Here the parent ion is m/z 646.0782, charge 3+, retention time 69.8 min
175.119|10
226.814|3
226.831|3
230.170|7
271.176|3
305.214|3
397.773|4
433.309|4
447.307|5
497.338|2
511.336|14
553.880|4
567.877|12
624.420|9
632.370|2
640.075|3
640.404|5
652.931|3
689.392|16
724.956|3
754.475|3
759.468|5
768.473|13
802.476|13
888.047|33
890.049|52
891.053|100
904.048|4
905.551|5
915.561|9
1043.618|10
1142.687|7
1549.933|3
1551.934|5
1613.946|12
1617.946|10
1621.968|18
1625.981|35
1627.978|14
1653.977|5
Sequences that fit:
* (tmtpro)-GK(tmtpro)VQLLGSGSILR [0.99]
Mods: a TMTpro tag on the N-terminus and a TMTpro tag on K2 | Elemental formula: C74[13C]14H156N20[15N]4O23 | Error: +0.1 ppm | Intensity explained: 31% | Bonds covered: 9 of 12 | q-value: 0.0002 | Observed mass: 1935.213 Da | Residues whose order the peaks leave open: G1-K2, S8-G9
Assigned peaks: 175.119 [y1], 271.176 [y2-NH3], 305.214 [intact tag], 397.773 [b2^2+], 447.307 [b3^2+], 511.336 [b4^2+], 567.877 [b5^2+], 624.420 [b6^2+], 632.370 [y6], 640.075 [parent-H2O^3+], 640.404 [parent-NH3^3+], 652.931 [b7^2+], 689.392 [y7], 724.956 [b9^2+], 759.468 [b10-H2O^2+], 768.473 [b10^2+], 802.476 [y8], 915.561 [y9], 1043.618 [y10], 1142.687 [y11]

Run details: Proteins were subjected to digestion with trypsin. Instrument | Orbitrap Fusion Lumos.